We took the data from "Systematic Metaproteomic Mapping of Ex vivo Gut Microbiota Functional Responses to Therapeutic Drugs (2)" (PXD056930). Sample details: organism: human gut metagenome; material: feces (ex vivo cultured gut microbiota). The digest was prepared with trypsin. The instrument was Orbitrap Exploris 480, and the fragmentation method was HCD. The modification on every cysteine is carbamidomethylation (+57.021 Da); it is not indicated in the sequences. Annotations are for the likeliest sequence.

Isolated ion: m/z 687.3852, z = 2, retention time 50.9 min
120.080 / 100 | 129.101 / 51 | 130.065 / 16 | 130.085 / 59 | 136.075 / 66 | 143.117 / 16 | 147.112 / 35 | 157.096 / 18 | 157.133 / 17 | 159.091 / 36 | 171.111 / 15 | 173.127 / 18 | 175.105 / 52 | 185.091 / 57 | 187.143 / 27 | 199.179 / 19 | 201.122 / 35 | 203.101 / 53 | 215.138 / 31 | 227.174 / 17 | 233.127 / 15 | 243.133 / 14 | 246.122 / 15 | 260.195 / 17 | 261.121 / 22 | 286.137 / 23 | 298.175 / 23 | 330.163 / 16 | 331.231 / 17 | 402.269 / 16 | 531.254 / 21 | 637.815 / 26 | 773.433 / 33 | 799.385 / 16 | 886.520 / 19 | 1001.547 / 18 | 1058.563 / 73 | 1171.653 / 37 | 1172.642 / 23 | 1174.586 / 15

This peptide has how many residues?
The peptide has 13 residues.

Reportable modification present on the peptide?
No reportable modification.

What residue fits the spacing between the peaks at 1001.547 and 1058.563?
The difference is 57.016, which corresponds to glycine (G), residue mass 57.021.

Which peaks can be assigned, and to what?
129.101 y1-H2O, 130.085 y1-NH3, 143.117 internal LG-CO, 147.112 y1, 171.111 internal LG, 175.105 a2, 185.091 b2-H2O, 187.143 internal TL-CO, 203.101 b2, 215.138 internal TL, 243.133 internal IE, 260.195 y2, 286.137 internal LGD, 298.175 b3-H2O, 331.231 y3, 402.269 y4, 773.433 y7, 886.520 y8, 1001.547 y9, 1058.563 y10, 1171.653 y11

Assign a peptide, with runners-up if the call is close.
TTLGDIEELAALK (90%)

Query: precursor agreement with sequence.
Calculated m/z: 687.3798; error: +7.9 ppm.

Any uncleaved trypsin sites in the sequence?
No.